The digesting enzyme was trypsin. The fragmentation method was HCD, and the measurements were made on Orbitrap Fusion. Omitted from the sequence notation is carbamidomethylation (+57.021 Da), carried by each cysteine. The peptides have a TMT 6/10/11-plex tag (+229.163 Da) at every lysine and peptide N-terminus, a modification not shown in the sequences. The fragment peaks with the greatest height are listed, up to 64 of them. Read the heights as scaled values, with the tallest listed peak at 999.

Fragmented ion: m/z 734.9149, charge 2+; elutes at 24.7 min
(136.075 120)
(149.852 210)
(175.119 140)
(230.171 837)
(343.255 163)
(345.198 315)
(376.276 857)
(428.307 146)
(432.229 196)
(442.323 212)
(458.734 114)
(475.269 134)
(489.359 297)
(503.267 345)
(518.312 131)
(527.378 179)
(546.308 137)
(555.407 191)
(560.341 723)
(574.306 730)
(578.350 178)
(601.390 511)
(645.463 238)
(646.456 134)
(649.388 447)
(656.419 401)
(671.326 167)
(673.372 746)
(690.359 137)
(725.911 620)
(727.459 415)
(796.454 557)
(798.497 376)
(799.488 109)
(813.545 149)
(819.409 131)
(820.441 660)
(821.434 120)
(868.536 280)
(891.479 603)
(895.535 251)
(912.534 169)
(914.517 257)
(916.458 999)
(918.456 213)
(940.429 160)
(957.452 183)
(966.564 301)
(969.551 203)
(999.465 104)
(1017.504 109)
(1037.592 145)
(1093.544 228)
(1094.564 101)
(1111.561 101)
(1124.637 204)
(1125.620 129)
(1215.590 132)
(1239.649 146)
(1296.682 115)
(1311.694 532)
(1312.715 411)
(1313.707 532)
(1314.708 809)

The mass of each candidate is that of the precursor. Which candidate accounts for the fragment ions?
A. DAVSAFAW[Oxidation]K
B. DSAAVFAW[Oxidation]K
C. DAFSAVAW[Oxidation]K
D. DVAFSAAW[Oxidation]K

B = DSAAVFAW[Oxidation]K. Matched b and y fragment ions: 10 for A, 16 for B, 8 for C and 8 for D.

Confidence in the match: 0.90
Peak annotations: 376.28 (y1) | 578.35 (y2) | 649.39 (y3) | 796.45 (y4) | 895.54 (y5) | 966.56 (y6) | 1037.59 (y7) | 1124.64 (y8) | 345.20 (b1) | 432.23 (b2) | 503.27 (b3) | 574.31 (b4) | 673.37 (b5) | 820.44 (b6) | 891.48 (b7) | 1093.54 (b8) | 560.34 (y2-18) | 475.27 (a3) | 546.31 (a4) | 725.91 (precursor-18^2+) | 230.17 (tag ion)